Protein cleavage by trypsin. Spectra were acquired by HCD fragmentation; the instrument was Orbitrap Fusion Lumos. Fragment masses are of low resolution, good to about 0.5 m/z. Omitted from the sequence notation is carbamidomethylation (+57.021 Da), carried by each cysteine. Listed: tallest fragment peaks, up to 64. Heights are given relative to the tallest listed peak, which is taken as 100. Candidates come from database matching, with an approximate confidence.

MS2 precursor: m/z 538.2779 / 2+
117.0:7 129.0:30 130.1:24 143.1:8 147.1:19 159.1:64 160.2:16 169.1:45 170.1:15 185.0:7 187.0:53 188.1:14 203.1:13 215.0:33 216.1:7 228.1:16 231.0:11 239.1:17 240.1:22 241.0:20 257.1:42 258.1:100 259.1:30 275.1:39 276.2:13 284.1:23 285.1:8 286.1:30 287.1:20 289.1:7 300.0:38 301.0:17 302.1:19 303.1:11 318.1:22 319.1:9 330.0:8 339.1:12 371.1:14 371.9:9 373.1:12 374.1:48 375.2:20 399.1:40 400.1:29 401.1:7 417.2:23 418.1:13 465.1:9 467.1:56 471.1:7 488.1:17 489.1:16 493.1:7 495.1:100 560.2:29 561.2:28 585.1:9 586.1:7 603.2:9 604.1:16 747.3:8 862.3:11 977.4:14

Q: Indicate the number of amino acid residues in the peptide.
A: The peptide has 9 residues.

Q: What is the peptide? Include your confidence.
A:
#1 VDDSVWVQK | 0.99

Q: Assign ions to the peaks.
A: 258.1: y2-NH3, 159.1: imm(W), 187.0: a2, 374.1: y3, 257.1: y2-H2O, 399.1: b4-H2O, 275.1: y2, 215.0: b2, 129.0: y1-H2O, 560.2: y4, 417.2: b4, 147.1: y1, 302.1: a3, 330.0: b3

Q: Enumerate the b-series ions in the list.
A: b2, b3 and b4.

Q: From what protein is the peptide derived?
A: Uncharacterized protein ORF70 (ORF70, F1D192, Vibrio phage), residues 84 to 92.

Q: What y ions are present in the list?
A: y1, y2, y3 and y4.